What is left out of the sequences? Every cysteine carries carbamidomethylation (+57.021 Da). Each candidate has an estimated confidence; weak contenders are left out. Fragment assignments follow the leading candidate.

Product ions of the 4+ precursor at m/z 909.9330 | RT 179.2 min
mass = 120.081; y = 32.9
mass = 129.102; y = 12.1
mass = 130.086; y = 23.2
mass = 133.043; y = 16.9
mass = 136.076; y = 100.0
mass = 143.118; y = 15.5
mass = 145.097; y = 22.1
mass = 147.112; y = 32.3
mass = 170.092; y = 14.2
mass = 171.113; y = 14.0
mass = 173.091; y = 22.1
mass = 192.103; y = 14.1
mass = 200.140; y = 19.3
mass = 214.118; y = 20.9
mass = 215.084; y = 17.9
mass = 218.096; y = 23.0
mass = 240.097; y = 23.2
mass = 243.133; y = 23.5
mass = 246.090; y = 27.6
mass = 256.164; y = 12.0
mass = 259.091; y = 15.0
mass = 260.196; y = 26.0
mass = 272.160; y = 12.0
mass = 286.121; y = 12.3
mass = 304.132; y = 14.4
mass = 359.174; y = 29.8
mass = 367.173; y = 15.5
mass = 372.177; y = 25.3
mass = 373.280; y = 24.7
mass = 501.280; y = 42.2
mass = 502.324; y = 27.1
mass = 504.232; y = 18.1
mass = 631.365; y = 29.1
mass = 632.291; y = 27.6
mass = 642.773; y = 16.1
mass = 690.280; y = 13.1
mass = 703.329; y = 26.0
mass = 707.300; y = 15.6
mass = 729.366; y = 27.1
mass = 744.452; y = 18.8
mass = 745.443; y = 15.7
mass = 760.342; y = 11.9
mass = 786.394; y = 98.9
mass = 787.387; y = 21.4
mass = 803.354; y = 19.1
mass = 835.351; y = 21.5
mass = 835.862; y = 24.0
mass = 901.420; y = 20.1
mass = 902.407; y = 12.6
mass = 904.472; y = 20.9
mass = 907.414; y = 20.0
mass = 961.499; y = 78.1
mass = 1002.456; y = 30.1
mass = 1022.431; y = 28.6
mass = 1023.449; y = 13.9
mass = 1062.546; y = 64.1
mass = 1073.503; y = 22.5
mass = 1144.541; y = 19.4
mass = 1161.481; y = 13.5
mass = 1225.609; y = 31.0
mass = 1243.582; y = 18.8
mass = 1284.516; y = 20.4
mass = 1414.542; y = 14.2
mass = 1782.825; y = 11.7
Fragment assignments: 120.081 (Imm-F), 129.102 (y1-H2O), 130.086 (y1-NH3), 133.043 (Imm-C(cam)), 136.076 (Imm-Y), 143.118 (int AV-CO), 145.097 (a2), 147.112 (y1), 171.113 (int AV), 173.091 (b2), 214.118 (int VN), 243.133 (int LE), 259.091 (int EE), 260.196 (y2), 272.160 (int TAV), 286.121 (int MTA-H2O), 304.132 (int MTA), 367.173 (b4), 372.177 (int LEE), 373.280 (y3), 502.324 (y4), 504.232 (b5), 631.365 (y5), 632.291 (b6), 642.773 (b12++), 703.329 (b7), 707.300 (b13++), 744.452 (y6), 760.342 (b8), 835.351 (b15++), 904.472 (y7), 907.414 (b9), 961.499 (y8), 1022.431 (b10), 1062.546 (y9), 1225.609 (y10), 1284.516 (b12)
Possible identities:
* TAGHHQAGFDFDEQQLMTAVNLYTGCLEELLK [near certain, 99%]
PTMs: only the fixed ones; Calculated monoisotopic mass: 3635.7025 Da; Mass error: +0.1 ppm; Explained intensity: 61%; Bond coverage: 21 of 31; Protein match: Probable aminohydrolase (PMI3674, B4EXM4); Organism: Proteus mirabilis; Measured neutral mass: 3635.703 Da
Further peaks fit a co-eluting peptide: NMITGAAQMDGAILVVAATDGPMPQTR [z=3] - 246.090 (b2), 359.174 (b3), 501.280 (y4), 729.366 (y6), 786.394 (y7), 901.420 (y8), 1073.503 (y10), 1144.541 (y11)

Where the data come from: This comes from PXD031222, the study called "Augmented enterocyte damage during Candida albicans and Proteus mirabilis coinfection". Organisms in this study: Candida albicans and Proteus mirabilis HI4320. Sample conditions: strain: HI4320; medium: KBM cell culture medium; treatment: none (unconditioned medium); time: 5 h. Proteolysis was carried out with trypsin. Tandem mass spectra were obtained on Q Exactive HF.